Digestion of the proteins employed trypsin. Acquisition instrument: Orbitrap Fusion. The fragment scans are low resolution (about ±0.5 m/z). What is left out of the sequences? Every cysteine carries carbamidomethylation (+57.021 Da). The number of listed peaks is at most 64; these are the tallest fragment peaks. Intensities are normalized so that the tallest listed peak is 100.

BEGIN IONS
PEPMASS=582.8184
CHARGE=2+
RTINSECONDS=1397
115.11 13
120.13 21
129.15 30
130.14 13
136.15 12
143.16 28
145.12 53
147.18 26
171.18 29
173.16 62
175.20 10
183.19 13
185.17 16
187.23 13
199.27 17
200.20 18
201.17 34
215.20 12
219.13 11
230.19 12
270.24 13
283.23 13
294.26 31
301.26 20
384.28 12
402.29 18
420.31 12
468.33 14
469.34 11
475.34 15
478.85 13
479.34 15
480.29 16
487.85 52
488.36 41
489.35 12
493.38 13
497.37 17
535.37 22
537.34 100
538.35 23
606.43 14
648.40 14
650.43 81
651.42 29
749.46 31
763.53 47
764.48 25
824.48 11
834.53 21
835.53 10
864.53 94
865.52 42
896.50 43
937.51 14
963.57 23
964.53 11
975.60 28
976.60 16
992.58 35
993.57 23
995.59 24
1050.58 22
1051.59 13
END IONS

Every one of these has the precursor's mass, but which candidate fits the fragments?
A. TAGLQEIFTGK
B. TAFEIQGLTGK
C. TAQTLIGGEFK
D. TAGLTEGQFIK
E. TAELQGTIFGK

Candidate C. Number of matched b and y ions: 6 for A, 4 for B, 11 for C, 6 for D and 4 for E.

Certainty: near certain, 99%
Fragment ions:
- y1+, 147.18
- y2+, 294.26
- y4+, 480.29
- y5+, 537.34
- y6+, 650.43
- y7+, 763.53
- y8+, 864.53
- y9+, 992.58
- b2+, 173.16
- b3+, 301.26
- b4+, 402.29
- y1-H2O+, 129.15
- y9-NH3+, 975.60
- b3-H2O+, 283.23
- b4-H2O+, 384.28
- b5-H2O+, 497.37
- a2+, 145.12
- immonium F, 120.13
- y5+ M+1, 538.35
- y6+ M+1, 651.42
- y7+ M+1, 764.48
- y8+ M+1, 865.52
- y9-NH3+ M+1, 976.60
- y9+ M+1, 993.57